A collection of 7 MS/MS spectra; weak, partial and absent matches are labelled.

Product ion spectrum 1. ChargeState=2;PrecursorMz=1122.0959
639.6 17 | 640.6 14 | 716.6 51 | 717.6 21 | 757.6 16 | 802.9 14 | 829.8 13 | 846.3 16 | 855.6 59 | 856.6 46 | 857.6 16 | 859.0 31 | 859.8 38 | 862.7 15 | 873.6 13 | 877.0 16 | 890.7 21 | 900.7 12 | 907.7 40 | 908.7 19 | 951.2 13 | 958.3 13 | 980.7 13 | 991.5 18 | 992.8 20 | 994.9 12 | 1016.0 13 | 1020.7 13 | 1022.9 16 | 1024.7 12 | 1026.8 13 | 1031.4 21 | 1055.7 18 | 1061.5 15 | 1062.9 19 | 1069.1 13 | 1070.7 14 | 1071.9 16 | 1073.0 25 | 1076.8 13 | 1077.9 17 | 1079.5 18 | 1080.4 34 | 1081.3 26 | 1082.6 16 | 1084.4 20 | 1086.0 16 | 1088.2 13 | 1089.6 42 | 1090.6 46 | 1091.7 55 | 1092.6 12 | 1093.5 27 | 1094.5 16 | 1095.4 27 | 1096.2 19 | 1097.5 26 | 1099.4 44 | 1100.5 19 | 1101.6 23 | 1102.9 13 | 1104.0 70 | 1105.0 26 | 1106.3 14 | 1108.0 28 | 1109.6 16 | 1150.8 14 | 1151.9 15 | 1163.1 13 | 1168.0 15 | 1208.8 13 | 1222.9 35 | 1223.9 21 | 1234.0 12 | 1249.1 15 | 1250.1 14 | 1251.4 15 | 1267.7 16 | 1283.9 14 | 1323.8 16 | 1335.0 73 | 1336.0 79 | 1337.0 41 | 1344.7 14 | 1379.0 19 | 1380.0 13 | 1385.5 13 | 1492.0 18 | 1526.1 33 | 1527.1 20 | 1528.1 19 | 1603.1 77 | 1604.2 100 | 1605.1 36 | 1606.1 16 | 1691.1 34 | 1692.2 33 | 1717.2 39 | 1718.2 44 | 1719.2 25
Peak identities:
  716.6 y6
  829.8 y7
  992.8 y8
  1150.8 y10
  1335.0 y12
  1603.1 y15
  1717.2 y16
  958.3 y18++
  639.6 b6
  907.7 b9
  1091.7 b11
  1526.1 b15
  1076.8 y9-NH3
  890.7 b9-NH3
  717.6 y6 iso1
  908.7 b9 iso1
  1092.6 b11 iso1
  1527.1 b15 iso1
  1718.2 y16 iso1
Likeliest peptide: IVNVVNPGNPSGTYLPEETLK at M+2, probability 98%

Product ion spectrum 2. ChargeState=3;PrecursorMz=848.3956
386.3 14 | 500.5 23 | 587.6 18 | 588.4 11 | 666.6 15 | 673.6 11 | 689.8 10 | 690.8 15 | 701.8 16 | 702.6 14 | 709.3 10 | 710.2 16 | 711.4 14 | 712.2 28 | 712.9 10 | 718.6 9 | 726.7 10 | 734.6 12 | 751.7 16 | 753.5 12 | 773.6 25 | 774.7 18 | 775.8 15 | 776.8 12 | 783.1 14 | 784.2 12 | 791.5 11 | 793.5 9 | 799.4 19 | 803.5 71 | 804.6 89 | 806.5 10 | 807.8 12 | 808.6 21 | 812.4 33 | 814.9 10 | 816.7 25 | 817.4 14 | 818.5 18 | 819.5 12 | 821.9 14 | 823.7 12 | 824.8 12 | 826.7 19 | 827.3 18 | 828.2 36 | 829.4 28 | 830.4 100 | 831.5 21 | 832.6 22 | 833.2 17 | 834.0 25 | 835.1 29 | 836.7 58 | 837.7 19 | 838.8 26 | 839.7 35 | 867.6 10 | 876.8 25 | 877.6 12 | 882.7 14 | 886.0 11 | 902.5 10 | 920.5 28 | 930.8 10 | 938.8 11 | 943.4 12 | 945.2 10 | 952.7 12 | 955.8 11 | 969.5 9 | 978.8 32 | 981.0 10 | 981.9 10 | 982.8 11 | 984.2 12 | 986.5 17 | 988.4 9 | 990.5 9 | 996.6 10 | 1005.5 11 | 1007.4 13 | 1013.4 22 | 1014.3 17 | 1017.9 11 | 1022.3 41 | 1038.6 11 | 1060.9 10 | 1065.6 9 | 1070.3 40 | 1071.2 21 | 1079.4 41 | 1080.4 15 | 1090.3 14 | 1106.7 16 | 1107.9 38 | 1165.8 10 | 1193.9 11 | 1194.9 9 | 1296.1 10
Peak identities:
  386.3 y3
  500.5 y4
  587.6 y5
  773.6 y6
  920.5 y7
  1106.7 y9
  1165.8 y22++
  812.4 b17++
  978.8 b19++
  1022.3 b20++
  1079.4 b21++
Likeliest peptide: IVSSSHTYATGGTSSGEFWSNPNR at M+1, probability 50%

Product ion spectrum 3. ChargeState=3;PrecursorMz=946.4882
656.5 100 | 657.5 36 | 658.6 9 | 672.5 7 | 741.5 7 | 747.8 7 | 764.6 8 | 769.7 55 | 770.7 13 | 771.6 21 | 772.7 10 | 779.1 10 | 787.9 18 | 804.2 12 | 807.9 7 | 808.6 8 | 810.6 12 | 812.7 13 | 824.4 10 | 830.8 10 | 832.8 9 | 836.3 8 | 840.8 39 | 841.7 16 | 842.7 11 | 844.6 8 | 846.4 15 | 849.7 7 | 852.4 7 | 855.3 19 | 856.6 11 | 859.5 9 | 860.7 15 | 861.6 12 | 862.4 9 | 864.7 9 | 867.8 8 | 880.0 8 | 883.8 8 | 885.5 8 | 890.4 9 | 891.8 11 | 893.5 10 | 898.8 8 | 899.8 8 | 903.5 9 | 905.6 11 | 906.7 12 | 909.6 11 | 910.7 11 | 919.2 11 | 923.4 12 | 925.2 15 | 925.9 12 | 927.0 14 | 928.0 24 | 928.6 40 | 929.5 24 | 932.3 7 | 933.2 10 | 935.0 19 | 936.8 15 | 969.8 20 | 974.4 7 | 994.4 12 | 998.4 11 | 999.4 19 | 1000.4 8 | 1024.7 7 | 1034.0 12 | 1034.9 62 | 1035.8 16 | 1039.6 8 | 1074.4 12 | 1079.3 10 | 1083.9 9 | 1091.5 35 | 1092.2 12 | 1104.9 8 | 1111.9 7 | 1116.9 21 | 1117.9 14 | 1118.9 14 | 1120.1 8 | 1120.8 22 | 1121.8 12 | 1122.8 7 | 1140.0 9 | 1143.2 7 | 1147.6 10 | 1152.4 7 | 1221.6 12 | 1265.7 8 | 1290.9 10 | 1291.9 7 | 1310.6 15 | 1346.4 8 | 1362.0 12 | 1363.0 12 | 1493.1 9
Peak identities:
  656.5 y6
  769.7 y7
  840.8 y8
  969.8 y9
  1116.9 y10
  830.8 y15++
  998.4 y18++
  1034.0 y19++
  1147.6 y21++
  771.6 b7
  1120.8 b10
  1290.9 b12
  999.4 b18++
  1034.9 b19++
  1091.5 b20++
  1140.0 b21++
  1310.6 b24++
  852.4 b16-H2O++
  657.5 y6 iso1
  770.7 y7 iso1
  772.7 b7 iso1
  841.7 y8 iso1
  1117.9 y10 iso1
  1121.8 b10 iso1
  1291.9 b12 iso1
Likeliest peptide: DAPIFQVADYGLAMDLFEALPELVAK at M+1, probability 75% / DAPIFQ(+0.98)VADYGLAMDLFEALPELVAK, probability 25%

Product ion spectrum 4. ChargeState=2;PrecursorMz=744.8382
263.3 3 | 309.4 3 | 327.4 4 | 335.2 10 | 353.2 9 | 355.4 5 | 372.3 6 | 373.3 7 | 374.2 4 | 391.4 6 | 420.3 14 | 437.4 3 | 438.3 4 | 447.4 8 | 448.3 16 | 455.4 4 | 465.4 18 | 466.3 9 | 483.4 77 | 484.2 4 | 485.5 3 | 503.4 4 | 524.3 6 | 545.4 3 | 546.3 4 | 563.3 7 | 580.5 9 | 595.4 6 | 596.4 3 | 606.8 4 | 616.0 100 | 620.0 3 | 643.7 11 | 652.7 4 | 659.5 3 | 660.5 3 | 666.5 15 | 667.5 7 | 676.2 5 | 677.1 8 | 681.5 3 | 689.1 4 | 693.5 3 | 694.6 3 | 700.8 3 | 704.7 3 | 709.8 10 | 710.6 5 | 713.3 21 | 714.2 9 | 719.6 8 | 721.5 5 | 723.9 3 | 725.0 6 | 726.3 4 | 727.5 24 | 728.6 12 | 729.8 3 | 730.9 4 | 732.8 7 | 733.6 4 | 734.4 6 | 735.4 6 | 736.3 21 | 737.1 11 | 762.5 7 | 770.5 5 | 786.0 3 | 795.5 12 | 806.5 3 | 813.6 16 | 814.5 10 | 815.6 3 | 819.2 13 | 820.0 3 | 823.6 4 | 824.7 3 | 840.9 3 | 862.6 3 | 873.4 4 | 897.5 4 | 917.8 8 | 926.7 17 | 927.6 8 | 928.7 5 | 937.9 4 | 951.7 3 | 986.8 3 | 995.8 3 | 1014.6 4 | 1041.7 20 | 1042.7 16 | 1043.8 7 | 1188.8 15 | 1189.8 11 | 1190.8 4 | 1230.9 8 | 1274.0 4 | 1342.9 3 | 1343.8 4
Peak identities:
  503.4 y4
  666.5 y5
  813.6 y6
  926.7 y7
  1041.7 y8
  1188.8 y9
  709.8 y11++
  448.3 b4
  563.3 b5
  823.6 b7
  1342.9 b11
  485.5 y4-H2O
  545.4 b5-H2O
  546.3 b5-NH3
  659.5 b6-NH3
  806.5 b7-NH3
  420.3 a4
  795.5 y6-H2O or a7
  736.3 parent-H2O++
  667.5 y5 iso1
  814.5 y6 iso1
  927.6 y7 iso1
  1042.7 y8 iso1
  1189.8 y9 iso1
Likeliest peptide: AN(+0.98)NFDLM(+15.99)YEQVK, probability 55% / ANN(+0.98)FDLM(+15.99)YEQVK, probability 40%

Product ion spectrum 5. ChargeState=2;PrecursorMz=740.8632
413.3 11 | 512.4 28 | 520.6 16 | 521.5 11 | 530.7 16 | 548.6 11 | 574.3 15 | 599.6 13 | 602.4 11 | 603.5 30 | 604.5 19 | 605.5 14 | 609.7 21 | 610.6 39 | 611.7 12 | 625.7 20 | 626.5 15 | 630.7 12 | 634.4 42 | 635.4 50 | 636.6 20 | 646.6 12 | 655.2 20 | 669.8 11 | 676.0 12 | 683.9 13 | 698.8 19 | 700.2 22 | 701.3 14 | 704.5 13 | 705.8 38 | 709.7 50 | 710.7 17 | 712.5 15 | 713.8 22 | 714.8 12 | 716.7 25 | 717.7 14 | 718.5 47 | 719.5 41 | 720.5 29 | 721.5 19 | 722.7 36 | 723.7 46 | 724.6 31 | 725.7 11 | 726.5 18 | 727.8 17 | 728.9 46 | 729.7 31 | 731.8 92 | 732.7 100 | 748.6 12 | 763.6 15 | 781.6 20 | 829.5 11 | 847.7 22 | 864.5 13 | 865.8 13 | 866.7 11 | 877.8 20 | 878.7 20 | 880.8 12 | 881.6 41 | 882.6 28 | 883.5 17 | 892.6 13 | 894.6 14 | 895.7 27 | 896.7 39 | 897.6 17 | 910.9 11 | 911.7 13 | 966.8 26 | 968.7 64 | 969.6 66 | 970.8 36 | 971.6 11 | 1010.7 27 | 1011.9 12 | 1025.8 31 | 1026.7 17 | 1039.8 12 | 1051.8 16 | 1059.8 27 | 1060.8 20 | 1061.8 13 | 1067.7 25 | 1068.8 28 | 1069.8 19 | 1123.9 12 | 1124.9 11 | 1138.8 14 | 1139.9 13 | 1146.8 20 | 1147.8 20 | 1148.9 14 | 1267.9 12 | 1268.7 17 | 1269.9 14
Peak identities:
  603.5 y5
  718.5 y6
  881.6 y7
  968.7 y8
  1067.7 y9
  1267.9 y11
  634.4 y11++
  599.6 b6
  731.8 parent-H2O++
  882.6 y7 iso1
Likeliest peptide: IVAEVSYDPAEMR at M+1, probability 99%

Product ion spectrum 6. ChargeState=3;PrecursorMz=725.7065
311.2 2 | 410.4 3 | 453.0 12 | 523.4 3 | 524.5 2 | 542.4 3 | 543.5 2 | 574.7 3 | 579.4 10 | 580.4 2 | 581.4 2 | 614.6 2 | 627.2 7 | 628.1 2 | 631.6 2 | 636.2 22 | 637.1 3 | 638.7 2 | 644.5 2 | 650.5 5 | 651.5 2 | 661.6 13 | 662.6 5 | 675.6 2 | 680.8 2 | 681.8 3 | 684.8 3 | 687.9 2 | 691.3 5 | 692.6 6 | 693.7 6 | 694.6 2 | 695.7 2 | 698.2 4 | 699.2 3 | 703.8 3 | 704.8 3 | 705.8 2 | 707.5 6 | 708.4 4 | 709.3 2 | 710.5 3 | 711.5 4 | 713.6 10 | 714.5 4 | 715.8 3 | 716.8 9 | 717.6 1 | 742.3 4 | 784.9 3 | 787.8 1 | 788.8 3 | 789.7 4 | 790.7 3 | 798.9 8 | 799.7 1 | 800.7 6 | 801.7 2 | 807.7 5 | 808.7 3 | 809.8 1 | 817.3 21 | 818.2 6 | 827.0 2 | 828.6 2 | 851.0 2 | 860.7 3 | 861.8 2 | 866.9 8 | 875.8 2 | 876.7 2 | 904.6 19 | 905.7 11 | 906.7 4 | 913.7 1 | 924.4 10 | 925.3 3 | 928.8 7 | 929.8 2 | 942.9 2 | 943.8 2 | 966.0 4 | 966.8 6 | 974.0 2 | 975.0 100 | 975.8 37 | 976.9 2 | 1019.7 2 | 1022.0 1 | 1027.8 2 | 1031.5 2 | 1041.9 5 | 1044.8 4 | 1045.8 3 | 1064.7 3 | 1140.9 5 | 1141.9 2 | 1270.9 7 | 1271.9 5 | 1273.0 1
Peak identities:
  579.4 y5
  692.6 y6
  807.7 y7
  904.6 y8
  453.0 y8++
  574.7 y10++
  631.6 y11++
  817.3 y15++
  866.9 y16++
  924.4 y17++
  975.0 y18++
  542.4 b5
  636.2 b12++
  580.4 y5 iso1
  905.7 y8 iso1
Likeliest peptide: LITDVGN(+0.98)TVNKDPDIGDLM(+15.99)K, probability 50% / LITDVGNTVN(+0.98)KDPDIGDLM(+15.99)K, probability 35%

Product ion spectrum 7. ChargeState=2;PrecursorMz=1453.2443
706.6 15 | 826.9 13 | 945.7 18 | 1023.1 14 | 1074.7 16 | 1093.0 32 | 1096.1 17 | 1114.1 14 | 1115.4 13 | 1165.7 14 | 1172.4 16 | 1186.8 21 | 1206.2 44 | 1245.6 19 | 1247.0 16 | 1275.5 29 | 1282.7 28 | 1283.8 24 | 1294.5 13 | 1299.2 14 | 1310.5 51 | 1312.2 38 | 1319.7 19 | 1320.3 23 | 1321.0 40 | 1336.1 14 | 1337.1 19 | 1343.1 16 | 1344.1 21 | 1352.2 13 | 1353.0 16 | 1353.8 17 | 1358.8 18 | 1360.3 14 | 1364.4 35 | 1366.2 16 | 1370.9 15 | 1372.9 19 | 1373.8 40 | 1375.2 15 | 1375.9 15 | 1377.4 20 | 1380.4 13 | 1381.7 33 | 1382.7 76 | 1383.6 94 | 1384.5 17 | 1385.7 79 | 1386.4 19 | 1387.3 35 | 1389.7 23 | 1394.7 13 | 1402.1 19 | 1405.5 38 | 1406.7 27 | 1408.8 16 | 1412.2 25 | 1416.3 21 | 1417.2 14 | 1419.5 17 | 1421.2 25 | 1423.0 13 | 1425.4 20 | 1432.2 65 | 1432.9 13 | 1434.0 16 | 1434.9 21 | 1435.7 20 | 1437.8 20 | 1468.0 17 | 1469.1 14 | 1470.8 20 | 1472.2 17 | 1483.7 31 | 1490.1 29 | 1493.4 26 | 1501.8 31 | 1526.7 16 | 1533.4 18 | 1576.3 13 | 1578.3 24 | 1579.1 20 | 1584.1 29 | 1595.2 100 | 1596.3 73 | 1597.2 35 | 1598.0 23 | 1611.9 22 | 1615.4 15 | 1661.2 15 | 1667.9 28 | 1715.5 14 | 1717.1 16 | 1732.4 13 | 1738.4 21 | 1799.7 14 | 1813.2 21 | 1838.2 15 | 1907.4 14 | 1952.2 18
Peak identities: none made
Likeliest peptide: none found

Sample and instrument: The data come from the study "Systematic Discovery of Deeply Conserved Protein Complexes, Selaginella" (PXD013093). Species: Selaginella moellendorffii. Co-fractionation mass spectrometry of a native protein extract from the spike moss Selaginella moellendorffii to discover conserved protein complexes. One extract from green tissue was separated by size exclusion chromatography and by a triple-column ion exchange series, and each fraction was analysed by LC-MS/MS. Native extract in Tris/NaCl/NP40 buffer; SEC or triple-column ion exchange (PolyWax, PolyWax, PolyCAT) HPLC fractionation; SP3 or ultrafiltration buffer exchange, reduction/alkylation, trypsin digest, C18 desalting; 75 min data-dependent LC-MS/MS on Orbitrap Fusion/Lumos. The peptides result from digestion with trypsin. The mass spectrometer was Orbitrap Fusion Lumos. The fragment scans are low resolution (about ±0.5 m/z).